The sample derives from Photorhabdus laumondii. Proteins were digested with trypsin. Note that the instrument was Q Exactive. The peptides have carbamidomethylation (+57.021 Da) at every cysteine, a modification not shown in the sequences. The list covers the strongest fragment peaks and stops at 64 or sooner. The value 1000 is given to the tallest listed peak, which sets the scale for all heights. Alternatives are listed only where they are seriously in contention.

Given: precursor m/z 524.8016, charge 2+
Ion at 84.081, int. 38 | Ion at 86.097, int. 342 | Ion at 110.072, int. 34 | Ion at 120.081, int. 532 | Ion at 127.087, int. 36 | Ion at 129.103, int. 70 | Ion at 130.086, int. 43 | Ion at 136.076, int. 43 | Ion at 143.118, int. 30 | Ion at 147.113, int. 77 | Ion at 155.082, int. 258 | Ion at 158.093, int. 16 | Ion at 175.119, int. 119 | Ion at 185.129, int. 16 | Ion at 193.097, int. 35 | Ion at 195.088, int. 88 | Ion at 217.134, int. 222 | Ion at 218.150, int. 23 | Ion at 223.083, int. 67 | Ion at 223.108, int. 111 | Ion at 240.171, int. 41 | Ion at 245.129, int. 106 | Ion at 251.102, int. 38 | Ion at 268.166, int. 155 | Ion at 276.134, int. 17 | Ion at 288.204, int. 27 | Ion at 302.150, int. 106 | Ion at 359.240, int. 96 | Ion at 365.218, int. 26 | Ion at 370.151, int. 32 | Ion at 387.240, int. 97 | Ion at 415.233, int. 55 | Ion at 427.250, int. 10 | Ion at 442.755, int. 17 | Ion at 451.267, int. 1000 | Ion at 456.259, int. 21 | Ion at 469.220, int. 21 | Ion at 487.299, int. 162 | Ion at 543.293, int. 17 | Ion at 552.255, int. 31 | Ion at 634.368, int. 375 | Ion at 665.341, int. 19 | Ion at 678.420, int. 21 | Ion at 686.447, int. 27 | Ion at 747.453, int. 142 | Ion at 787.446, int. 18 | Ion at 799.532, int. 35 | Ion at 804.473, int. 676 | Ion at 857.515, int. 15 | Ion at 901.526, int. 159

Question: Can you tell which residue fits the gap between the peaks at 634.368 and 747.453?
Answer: Peak-to-peak difference 113.085; matches leucine or isoleucine (L/I), residue mass 113.084.

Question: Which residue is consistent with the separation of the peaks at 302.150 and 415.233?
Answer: The spacing of 113.083 matches leucine or isoleucine (L/I), whose residue mass is 113.084.

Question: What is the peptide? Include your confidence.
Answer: FPGLFQALR
ID confidence: 99%

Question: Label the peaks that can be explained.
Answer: 86.097 imm L/I; 120.081 imm F; 127.087 PG-CO internal; 155.082 PG internal; 158.093 y1-NH3; 175.119 y1; 185.129 AL internal; 217.134 a2; 245.129 b2; 268.166 PGL internal; 276.134 FQ internal; 288.204 y2; 302.150 b3; 359.240 y3; 387.240 a4; 415.233 b4; 442.755 y8-NH3 2+; 451.267 y8 2+; 487.299 y4; 543.293 PGLFQ internal; 634.368 y5; 747.453 y6; 787.446 y7-NH3; 804.473 y7; 901.526 y8

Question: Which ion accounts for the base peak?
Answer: m/z 451.267 is labelled y8 2+, which refers to the last 8 residues (PGLFQALR), charge 2+.

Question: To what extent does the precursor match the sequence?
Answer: Theoretical m/z 524.8006; mass error +2.0 ppm.